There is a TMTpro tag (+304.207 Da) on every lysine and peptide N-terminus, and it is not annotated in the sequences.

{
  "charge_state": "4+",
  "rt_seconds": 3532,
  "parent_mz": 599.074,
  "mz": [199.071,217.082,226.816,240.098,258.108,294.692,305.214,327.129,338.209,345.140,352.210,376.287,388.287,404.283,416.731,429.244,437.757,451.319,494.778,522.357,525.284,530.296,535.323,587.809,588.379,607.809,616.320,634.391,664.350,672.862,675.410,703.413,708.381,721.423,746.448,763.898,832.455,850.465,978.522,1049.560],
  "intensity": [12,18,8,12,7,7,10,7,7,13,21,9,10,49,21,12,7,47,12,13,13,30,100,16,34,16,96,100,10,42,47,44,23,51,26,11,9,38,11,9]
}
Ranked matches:
1. VMVSEQALGDANQASHK (confidence 0.99)
Modified residues: only the fixed ones
Molecular formula: C89[13C]14H171N25[15N]4O33S
Intensity explained: 92%
Backbone bonds with an ion: 16 of 16
Protein match: Pyruvate dehydrogenase E1 component (ace, Q6MQR6)
Position in protein: 905-921
Protein's organism: Bdellovibrio bacteriovorus
Measured neutral mass: 2392.267 Da
Explained peaks: 199.071 int. SE-H2O, 217.082 int. SE, 240.098 int. EQ-H2O, 258.108 int. EQ, 294.692 y2^2, 305.214 intact tag, 327.129 int. SEQ-H2O, 338.209 y3^2, 345.140 int. SEQ, 376.287 a1, 404.283 b1, 429.244 y5-NH3^2, 437.757 y5^2, 451.319 y1, 494.778 y6^2, 530.296 y7^2, 535.323 b2, 587.809 y8^2, 588.379 y2, 607.809 y9-NH3^2, 616.320 y9^2, 634.391 b3, 664.350 y10-NH3^2, 672.862 y10^2, 675.410 y3, 703.413 b4-H2O, 708.381 y11^2, 721.423 b4, 746.448 y4, 763.898 y12-NH3^2, 832.455 b5-H2O, 850.465 b5, 978.522 b6, 1049.560 b7

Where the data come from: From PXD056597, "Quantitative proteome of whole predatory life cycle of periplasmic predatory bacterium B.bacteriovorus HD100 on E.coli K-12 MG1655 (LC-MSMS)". The sample is from Bdellovibrio bacteriovorus HD100. Recorded for this sample: strain: HD100 and K-12 MG1655; material: cell pellet; genotype: wild type; medium: Ca/HEPES buffer. The protease used was trypsin. The data come from Orbitrap Fusion Lumos.